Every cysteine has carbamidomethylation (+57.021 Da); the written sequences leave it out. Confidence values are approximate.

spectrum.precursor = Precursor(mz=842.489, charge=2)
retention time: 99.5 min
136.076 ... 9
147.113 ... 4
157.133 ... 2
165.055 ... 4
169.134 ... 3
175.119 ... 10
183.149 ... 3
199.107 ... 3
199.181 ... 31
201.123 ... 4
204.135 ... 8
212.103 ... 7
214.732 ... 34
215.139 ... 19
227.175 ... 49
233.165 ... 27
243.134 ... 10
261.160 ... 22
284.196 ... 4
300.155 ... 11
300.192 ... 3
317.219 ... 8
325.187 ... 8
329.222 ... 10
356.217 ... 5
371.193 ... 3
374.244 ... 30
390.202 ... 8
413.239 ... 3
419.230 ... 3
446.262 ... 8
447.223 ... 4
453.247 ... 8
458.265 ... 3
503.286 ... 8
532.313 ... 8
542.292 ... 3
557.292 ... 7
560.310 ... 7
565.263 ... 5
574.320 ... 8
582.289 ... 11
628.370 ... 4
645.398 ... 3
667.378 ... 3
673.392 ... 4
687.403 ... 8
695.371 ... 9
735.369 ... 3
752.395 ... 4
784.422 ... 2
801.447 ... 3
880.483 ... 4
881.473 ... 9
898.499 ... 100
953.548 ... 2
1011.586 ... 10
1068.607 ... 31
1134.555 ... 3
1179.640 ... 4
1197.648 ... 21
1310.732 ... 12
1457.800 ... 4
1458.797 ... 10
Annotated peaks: 147.113 -> y1 | 204.135 -> y2 | 317.219 -> y3 | 446.262 -> y4 | 574.320 -> y5 | 687.403 -> y6 | 801.447 -> y7 | 898.499 -> y8 | 1011.586 -> y9 | 1068.607 -> y10 | 1197.648 -> y11 | 1310.732 -> y12 | 1457.800 -> y13 | 227.175 -> b2 | 374.244 -> b3 | 673.392 -> b6 | 300.192 -> y3-NH3 | 557.292 -> y5-NH3 | 784.422 -> y7-NH3 | 880.483 -> y8-H2O | 881.473 -> y8-NH3 | 1179.640 -> y11-H2O | 199.181 -> a2 | 645.398 -> a6 | 212.103 -> int(PN) | 215.139 -> int(LE-CO) | 233.165 -> int(LF-CO) | 243.134 -> int(LE) | 261.160 -> int(LF) | 300.155 -> int(LEG) | 325.187 -> int(LPN) | 371.193 -> int(LQE) | 390.202 -> int(FLE) | 413.239 -> int(LEGL) | 447.223 -> int(FLEG) | 453.247 -> int(PNLQ) | 503.286 -> int(LFLE) | 582.289 -> int(PNLQE) | 695.371 -> int(PNLQEL)
Plausible peptides:
* ILFLEGLPNLQELGK, near certain
Modified residues: none
Backbone bonds with an ion: 13 of 14
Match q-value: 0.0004

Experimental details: Protein digestion was performed with trypsin. Acquisition was done on Q Exactive.